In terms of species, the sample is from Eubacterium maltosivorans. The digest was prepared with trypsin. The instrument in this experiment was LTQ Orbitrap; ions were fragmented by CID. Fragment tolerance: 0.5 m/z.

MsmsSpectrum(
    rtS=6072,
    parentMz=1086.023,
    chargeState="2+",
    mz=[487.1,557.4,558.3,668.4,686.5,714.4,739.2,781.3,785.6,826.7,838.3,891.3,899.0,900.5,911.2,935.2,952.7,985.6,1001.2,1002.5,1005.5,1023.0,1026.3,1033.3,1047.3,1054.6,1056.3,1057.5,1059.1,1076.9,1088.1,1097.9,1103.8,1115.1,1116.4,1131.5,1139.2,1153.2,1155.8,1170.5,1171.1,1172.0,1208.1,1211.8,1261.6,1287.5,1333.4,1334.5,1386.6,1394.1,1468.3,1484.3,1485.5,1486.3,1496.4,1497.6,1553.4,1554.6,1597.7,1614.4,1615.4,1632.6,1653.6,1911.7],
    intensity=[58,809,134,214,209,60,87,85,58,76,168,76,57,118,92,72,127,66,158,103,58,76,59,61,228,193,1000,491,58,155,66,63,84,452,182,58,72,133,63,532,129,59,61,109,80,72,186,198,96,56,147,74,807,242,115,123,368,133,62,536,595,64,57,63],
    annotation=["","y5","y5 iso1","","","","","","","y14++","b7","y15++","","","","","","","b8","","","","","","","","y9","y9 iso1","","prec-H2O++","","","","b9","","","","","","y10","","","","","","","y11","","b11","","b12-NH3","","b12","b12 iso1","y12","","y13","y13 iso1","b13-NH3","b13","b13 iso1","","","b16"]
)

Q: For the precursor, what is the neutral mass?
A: 2170.031 Da. Working: subtract the proton mass 1.00728 from the m/z, then multiply by 2.

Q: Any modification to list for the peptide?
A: Yes; propionamide on C11.

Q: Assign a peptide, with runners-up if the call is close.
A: FIEEVGYYNPC(pam)VEPAELK
Estimated probability: 0.99

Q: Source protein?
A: Small ribosomal subunit protein bS16 (rpsP, A0A4P9CFH9), residues 33 to 50.

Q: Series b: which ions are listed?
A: b7, b8, b9, b11, b12, b13 and b16.

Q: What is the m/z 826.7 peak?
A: The peak at m/z 826.7 is assigned to y14++, which represents the last 14 residues (VGYYNPCVEPAELK), charge 2+.

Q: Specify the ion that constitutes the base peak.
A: What appears at m/z 1056.3 is y9, namely the last 9 residues (PCVEPAELK), charge 1+.